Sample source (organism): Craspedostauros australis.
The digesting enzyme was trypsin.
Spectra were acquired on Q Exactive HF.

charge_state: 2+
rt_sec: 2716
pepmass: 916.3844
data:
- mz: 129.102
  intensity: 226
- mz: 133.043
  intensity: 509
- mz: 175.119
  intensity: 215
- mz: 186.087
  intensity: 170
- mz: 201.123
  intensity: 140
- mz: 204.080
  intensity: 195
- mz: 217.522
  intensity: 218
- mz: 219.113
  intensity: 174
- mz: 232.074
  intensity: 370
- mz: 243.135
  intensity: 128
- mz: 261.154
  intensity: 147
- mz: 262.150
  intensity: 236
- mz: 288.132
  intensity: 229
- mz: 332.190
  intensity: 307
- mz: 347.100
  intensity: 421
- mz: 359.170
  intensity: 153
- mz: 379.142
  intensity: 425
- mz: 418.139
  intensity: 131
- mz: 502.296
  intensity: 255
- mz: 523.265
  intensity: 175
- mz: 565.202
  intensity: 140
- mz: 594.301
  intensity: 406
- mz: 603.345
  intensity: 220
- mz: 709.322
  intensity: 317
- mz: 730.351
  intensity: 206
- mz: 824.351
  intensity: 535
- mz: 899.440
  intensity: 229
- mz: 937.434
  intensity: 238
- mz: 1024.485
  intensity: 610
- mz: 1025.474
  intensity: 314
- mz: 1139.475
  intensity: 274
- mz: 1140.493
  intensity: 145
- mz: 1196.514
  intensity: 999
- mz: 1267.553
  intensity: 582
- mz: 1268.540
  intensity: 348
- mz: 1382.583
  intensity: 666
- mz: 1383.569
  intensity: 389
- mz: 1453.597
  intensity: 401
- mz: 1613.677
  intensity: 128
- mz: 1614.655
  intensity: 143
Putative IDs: {"FAC[Carbamidomethyl]ADAGDSLDDANFSR": 0.99}
Calculated mass: 1830.7479 Da | Matched intensity: 70% | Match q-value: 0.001 | Protein: Leucine--tRNA ligase (CAUS1442_LOCUS10605, A0A7R9WXM1) | Residues: 84-100 | Measured neutral mass: 1830.754 Da
Assignments:
133.04  immonium C(cam)
175.12  y1
186.09  internal AN
201.12  internal SL
204.08  internal AC[Carbamidomethyl]-CO
219.11  b2
232.07  internal AC[Carbamidomethyl]
262.15  y2
347.10  internal C[Carbamidomethyl]AD
379.14  b3
418.14  internal AC[Carbamidomethyl]AD
523.27  y4
565.20  b5
594.30  y5
709.32  y6
824.35  y7
937.43  y8
1024.49  y9
1139.48  y10
1196.51  y11
1267.55  y12
1382.58  y13
1453.60  y14
1613.68  y15